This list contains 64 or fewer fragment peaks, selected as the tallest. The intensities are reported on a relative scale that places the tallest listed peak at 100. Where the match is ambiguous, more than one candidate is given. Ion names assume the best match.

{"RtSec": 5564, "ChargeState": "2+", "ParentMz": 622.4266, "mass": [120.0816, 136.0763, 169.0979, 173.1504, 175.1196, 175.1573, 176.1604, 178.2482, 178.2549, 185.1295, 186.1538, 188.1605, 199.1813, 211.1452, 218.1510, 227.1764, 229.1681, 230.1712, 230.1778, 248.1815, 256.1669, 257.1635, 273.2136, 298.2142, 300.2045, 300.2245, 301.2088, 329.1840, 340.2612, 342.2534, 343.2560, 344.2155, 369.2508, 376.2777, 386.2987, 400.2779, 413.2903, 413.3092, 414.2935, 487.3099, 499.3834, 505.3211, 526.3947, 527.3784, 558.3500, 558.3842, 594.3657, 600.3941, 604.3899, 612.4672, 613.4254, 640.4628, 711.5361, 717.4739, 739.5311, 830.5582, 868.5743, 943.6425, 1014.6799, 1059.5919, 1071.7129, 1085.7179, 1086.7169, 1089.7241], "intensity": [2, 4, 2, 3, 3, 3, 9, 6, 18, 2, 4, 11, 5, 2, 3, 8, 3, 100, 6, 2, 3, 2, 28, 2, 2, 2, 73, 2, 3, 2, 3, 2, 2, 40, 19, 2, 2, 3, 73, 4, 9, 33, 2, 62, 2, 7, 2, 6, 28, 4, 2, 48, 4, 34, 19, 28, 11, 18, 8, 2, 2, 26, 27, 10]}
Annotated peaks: 230.1712 intact tag, 301.2088 b1, 414.2935 b2, 527.3784 b3, 640.4628 b4, 376.2777 y1, 717.4739 y4, 505.3211 y2, 604.3899 y3, 273.2136 a1, 830.5582 y5, 386.2987 a2, 739.5311 b5, 943.6425 y6, 868.5743 b6, 499.3834 a3, 227.1764 int. II, 199.1813 int. II-CO, 612.4672 a4, 711.5361 a5, 487.3099 y2-H2O, 340.2612 int. IIL, 613.4254 precursor-H2O^2
Candidates, best first: {"(+229.16)-AIILVEK(+229.16)": 0.99}
PTMs: a TMT 6/10/11-plex tag on the N-terminus and a TMT 6/10/11-plex tag on K7
Chemical formula: C53[13C]8H108N10[15N]2O14
Calculated monoisotopic mass: 1242.8317 Da
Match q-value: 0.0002
Source protein: Ribosomal RNA small subunit methyltransferase G (rsmG, Q24MA0)
Residues: 212-218
Organism: Desulfitobacterium hafniense

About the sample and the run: Source species: Desulfitobacterium hafniense DCB-2. Sample conditions: strain: DCB-2; material: cells; extract: OFF-Gel peptide fraction; fraction: 07. Digestion protease: trypsin. MS/MS on Orbitrap Fusion Lumos, fragmentation by HCD.